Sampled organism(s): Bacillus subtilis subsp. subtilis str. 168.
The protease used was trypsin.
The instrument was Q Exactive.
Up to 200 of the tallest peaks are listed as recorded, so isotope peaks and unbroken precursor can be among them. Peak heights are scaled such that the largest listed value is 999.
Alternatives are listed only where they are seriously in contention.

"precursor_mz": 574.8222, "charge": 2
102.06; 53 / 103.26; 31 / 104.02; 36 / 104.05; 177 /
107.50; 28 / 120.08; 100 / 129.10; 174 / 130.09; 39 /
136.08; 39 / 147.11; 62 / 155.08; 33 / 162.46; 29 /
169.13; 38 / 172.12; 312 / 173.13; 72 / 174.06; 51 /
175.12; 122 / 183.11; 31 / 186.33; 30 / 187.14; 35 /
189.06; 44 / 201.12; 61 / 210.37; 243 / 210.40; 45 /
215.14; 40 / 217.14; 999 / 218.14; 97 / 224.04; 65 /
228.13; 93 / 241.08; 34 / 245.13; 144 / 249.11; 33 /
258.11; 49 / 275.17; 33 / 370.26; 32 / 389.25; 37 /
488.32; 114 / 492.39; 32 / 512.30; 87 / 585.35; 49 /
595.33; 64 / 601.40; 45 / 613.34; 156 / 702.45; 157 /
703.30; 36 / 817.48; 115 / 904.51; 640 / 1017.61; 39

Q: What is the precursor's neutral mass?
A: 1147.630 Da, the result of (m/z minus 1.00728) times 2.

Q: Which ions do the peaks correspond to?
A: 175.12 [y1 +R], 389.25 [y3 +TI], 488.32 [y4 +V], 601.40 [y5 +I], 702.45 [y6 +T], 817.48 [y7 +D], 904.51 [y8 +S], 245.13 [b2 +ML], 217.14 [a2], 173.13 [int LS-CO], 183.11 [int LS-H2O], 187.14 [int TI-CO], 201.12 [int LS], 215.14 [int TI], 104.05 [immonium M], 218.14 [a2 isotope]

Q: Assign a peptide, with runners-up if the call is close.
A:
- MLSDTIVTIR (99%)